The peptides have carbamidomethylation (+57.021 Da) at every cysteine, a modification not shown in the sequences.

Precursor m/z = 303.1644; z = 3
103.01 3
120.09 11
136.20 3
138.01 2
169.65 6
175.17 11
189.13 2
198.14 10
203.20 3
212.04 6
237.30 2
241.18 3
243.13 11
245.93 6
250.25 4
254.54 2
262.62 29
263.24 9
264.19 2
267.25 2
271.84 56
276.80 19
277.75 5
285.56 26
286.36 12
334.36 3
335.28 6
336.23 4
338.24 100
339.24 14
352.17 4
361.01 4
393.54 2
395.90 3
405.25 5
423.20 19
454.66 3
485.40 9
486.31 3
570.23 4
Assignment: VHVSFYR, high
Monoisotopic mass: 906.4712 Da
Matched intensity: 51%
Bonds covered: 3 of 6
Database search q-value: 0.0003
Ions assigned: 120.09 Imm-F, 136.20 Imm-Y, 169.65 y2++, 175.17 y1+, 243.13 y3++, 276.80 b5-H2O++, 285.56 b5++, 338.24 y2+, 423.20 b4+, 485.40 y3+, 486.31 y3+ 13C

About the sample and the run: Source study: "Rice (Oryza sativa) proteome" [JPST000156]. Organism: Oryza sativa. Cleaved with trypsin. The instrument used was LTQ Orbitrap. MS2 resolution: low (0.5 m/z tolerance).